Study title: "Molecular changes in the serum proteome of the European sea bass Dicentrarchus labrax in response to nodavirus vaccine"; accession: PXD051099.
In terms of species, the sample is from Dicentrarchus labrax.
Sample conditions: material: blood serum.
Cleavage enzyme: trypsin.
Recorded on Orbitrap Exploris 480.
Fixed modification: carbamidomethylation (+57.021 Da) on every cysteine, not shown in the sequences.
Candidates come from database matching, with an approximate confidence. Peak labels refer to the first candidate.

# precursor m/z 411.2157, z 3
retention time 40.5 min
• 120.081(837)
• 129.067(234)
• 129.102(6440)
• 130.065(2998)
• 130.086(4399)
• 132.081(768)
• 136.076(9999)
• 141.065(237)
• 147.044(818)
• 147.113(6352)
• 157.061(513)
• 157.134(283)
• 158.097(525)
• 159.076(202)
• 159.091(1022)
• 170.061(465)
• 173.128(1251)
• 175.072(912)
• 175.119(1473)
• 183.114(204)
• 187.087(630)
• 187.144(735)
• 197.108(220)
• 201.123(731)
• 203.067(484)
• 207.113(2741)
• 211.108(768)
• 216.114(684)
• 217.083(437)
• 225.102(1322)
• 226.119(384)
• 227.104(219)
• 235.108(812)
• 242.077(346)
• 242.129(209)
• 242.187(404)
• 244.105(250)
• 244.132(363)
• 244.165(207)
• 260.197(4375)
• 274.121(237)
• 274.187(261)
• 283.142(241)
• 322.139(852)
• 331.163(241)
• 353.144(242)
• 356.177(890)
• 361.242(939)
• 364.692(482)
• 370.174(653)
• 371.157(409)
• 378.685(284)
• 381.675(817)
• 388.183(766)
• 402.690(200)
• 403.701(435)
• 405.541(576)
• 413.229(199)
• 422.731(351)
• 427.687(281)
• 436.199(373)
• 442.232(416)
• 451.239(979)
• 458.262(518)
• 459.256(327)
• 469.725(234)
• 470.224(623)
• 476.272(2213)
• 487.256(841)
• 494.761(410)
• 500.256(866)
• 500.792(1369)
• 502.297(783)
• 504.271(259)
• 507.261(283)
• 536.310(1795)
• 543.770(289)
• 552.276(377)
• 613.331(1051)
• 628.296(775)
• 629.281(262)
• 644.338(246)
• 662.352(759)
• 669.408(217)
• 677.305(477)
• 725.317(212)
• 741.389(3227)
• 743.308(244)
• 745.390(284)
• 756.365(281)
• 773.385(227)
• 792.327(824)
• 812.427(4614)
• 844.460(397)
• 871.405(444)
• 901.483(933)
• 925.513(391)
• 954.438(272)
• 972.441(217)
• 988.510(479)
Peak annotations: 147.113 y1, 260.197 y2, 361.242 y3, 476.272 y4, 662.352 y5, 552.276 y10²⁺, 226.119 b2, 370.174 b4, 756.365 b7, 378.685 b7²⁺, 871.405 b8, 436.199 b8²⁺, 972.441 b9, 129.102 y1-H2O, 130.086 y1-NH3, 242.187 y2-H2O, 458.262 y4-H2O, 644.338 y5-H2O, 745.390 y6-H2O, 844.460 y7-H2O, 422.731 y7-H2O²⁺, 901.483 y8-H2O, 451.239 y8-H2O²⁺, 988.510 y9-H2O, 494.761 y9-H2O²⁺, 353.144 b4-NH3, 427.687 b8-NH3²⁺, 954.438 b9-H2O, 405.541 parent-NH3³⁺, 242.077 internal N[Ammonia-loss]SG, 159.091 imm W
Putative peptide: KN[Ammonia-loss]SGVTWDTLK
Reliability: 0.70
Neutral mass: 1230.625 Da